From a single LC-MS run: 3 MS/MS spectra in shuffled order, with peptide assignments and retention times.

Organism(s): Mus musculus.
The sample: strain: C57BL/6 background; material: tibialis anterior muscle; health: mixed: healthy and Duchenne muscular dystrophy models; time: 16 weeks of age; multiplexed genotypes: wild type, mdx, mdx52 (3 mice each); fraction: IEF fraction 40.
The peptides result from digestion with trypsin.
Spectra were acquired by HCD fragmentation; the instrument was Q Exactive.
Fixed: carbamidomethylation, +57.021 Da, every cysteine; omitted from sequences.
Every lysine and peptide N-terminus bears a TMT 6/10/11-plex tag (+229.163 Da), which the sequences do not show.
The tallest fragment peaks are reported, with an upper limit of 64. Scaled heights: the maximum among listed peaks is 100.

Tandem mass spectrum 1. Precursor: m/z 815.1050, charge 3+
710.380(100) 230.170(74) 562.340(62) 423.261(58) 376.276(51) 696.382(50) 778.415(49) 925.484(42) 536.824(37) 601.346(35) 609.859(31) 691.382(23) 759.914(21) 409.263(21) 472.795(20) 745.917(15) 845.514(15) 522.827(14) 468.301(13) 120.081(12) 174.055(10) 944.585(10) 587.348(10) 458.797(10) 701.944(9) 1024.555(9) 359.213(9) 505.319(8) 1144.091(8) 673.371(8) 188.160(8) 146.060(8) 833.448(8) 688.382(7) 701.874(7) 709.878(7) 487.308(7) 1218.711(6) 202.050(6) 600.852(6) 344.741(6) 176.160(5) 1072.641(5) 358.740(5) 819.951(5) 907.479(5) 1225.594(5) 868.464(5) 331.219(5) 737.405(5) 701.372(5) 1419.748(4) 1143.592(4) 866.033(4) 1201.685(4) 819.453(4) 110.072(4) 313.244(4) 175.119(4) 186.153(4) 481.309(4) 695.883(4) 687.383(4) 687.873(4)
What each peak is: y1 = 376.276, y2 = 505.319, y3 = 562.340, y4 = 691.382, y5 = 778.415, y6 = 925.484, y7 = 1024.555, b1 = 359.213, b2 2+ = 358.740, b3 = 845.514, b3 2+ = 423.261, b4 = 944.585, b4 2+ = 472.795, b5 = 1072.641, b5 2+ = 536.824, b6 = 1201.685, b6 2+ = 601.346, b7 = 1419.748, b7 2+ = 710.380, b8 2+ = 759.914, b9 2+ = 833.448, y2-H2O = 487.308, y4-H2O = 673.371, y6-H2O = 907.479, y8-NH3 = 1225.594, b7-H2O 2+ = 701.372, a1 = 331.219, immonium F = 120.081, cleaved tag = 230.170, b7-H2O 2+ 13C = 701.874
Sequence: EKEVQEW[Dioxidation]VFSEGEK (90%)
Elution time: 46.2 minutes

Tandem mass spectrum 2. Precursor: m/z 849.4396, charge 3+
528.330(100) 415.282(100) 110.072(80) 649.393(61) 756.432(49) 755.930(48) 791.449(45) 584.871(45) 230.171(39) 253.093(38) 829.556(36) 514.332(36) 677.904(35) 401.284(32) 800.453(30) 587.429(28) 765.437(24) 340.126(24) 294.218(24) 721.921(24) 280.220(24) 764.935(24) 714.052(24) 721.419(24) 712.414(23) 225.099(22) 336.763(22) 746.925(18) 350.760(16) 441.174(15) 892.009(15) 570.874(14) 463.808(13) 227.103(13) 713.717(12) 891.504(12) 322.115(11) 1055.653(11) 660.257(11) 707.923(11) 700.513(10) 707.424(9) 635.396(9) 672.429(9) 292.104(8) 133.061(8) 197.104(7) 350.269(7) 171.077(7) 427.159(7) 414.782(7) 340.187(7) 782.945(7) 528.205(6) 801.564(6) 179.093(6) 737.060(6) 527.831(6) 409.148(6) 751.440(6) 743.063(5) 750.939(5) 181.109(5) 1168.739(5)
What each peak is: y1 = 133.061, y6 = 660.257, b1 = 587.429, b1 2+ = 294.218, b2 = 700.513, b2 2+ = 350.760, b3 = 829.556, b3 2+ = 415.282, b4 2+ = 463.808, b5 = 1055.653, b5 2+ = 528.330, b6 = 1168.739, b6 2+ = 584.871, b7 2+ = 649.393, b8 2+ = 677.904, b9 2+ = 721.419, b10 2+ = 764.935, b11 2+ = 800.453, b9-H2O 2+ = 712.414, b10-H2O 2+ = 755.930, b11-H2O 2+ = 791.449, b13-H2O 2+ = 891.504, a3 = 801.564, internal-SH-CO = 197.104, internal-SH = 225.099, internal-EP = 227.103, internal-HD = 253.093, internal-SHD-H2O = 322.115, internal-SHD = 340.126, internal-IEP = 340.187, internal-SHDS = 427.159, internal-TSHD = 441.174, immonium H = 110.072, cleaved tag = 230.171, b9 2+ 13C = 721.921, b10-H2O 2+ 13C = 756.432, b10 2+ 13C = 765.437, b13-H2O 2+ 13C = 892.009
Sequence: KIEPELEGSSAVTSHDSSTN (99%)
Elution time: 35.6 minutes

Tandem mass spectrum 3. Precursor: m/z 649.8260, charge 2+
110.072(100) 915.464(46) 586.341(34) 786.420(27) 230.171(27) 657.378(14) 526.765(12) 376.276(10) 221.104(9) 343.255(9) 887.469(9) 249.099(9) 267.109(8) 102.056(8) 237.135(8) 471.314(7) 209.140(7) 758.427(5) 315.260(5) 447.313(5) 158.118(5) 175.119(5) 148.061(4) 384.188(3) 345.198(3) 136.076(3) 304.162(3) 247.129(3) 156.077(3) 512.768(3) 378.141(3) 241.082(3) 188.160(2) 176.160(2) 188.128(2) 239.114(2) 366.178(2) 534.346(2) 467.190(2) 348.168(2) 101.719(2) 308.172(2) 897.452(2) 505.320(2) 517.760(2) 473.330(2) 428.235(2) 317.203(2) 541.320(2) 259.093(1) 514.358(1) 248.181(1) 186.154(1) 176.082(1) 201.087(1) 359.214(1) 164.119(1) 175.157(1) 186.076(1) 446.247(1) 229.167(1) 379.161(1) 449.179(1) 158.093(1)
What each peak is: y1 = 148.061, y2 = 247.129, y3 = 384.188, b1 = 343.255, b2 = 471.314, b3 = 586.341, b4 = 657.378, b5 = 786.420, b6 = 915.464, b7 2+ = 526.765, y3-H2O = 366.178, b6-H2O = 897.452, b7-H2O 2+ = 517.760, a1 = 315.260, a5 = 758.427, a6 = 887.469, internal-AE = 201.087, internal-HV-CO = 209.140, internal-HV = 237.135, internal-EH-CO = 239.114, internal-EE-H2O = 241.082, internal-EH-H2O = 249.099, internal-EE = 259.093, internal-EH = 267.109, internal-AEEH = 467.190, immonium E = 102.056, immonium H = 110.072, cleaved tag = 230.171
Sequence: LQDAEEHVE (99%)
Elution time: 31.9 minutes